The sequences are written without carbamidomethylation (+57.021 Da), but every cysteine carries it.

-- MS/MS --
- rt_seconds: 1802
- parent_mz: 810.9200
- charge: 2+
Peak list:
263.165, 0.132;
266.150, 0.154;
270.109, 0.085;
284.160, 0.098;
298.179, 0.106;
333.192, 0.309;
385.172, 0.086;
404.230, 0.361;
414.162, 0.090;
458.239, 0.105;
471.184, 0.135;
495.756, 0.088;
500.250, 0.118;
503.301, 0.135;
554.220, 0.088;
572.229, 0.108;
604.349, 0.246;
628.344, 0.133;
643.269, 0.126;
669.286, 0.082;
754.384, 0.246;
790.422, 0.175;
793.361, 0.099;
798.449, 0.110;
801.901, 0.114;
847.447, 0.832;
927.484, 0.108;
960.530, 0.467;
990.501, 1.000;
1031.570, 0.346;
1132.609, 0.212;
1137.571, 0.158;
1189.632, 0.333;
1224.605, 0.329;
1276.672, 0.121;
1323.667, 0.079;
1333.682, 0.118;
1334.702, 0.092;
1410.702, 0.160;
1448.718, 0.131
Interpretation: IPSVSFPGFDATQVR (confidence 0.99)
Modified residues: none | Elemental formula: C74H113N19O22 | Calculated mass: 1619.8308 Da | Mass error: -3.3 ppm | Bonds covered: 7 of 14 | Measured neutral mass: 1619.825 Da
Peak annotations: internal PSV-H2O at 266.150, internal PSV at 284.160, b3+ at 298.179, y9++ at 495.756, y4+ at 503.301, y14++ at 754.384, y9+ at 990.501, y10+ at 1137.571, y11+ at 1224.605, y12+ at 1323.667, y13+ at 1410.702

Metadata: Sample organism: Myxococcus xanthus. Conditions of this sample: material: cells; treatment: biotin 100 µM and cephalexin 35 µg/ml; time: 4 h; medium: 1% CTT liquid medium; extract: streptavidin enrichment of biotinylated proteins, on-bead tryptic digest. The peptides result from digestion with trypsin. The spectra come from Orbitrap Exploris 480, and fragmentation was by HCD.